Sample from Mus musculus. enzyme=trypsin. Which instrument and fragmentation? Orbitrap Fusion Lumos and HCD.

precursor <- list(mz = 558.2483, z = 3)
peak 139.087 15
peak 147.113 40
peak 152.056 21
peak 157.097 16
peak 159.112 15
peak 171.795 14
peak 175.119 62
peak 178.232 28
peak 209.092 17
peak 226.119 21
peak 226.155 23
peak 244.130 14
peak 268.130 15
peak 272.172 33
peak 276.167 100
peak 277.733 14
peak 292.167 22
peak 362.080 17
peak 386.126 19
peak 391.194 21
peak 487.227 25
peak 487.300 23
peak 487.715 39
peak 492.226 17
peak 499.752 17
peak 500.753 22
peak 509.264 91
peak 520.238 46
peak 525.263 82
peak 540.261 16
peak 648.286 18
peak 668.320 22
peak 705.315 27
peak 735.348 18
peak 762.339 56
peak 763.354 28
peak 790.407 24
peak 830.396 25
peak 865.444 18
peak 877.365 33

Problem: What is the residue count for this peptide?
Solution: 14 residues.

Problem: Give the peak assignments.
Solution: y1 = 175.119 | y2 = 276.167 | b2 = 292.167 | y3 = 391.194 | y9²⁺ = 487.227 | y4 = 520.238 | y5 = 648.286 | y6 = 705.315 | y7 = 762.339

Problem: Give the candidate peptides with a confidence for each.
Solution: YKQLS(ph)PNGGQEDTR (99%)

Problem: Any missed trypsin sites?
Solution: The peptide has 1, after K2.

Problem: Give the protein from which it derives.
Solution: C-Jun-amino-terminal kinase-interacting protein 3 (Mapk8ip3, Q9ESN9), residues 673 to 686.